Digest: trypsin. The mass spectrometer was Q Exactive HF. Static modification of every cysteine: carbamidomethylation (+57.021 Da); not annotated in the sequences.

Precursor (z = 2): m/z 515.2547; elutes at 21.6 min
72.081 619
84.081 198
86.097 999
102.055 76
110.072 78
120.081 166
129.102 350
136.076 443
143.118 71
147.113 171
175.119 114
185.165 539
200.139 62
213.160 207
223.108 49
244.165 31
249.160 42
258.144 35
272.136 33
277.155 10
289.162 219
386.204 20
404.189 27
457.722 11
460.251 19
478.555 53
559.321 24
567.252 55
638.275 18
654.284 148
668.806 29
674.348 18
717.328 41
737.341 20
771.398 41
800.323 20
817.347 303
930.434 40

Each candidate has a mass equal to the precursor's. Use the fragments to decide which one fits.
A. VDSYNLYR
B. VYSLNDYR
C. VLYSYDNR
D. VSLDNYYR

Answer: C

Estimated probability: 0.99
Matched peaks: imm V at 72.08, imm L/I at 86.10, imm Y at 136.08, y(1) at 175.12, a(2) at 185.17, b(2) at 213.16, internal-LY-CO at 249.16, y(2)-NH3 at 272.14, internal-LY at 277.16, y(2) at 289.16, y(3) at 404.19, y(4) at 567.25, y(5) at 654.28, y(6)-NH3 at 800.32, y(6) at 817.35, y(7) at 930.43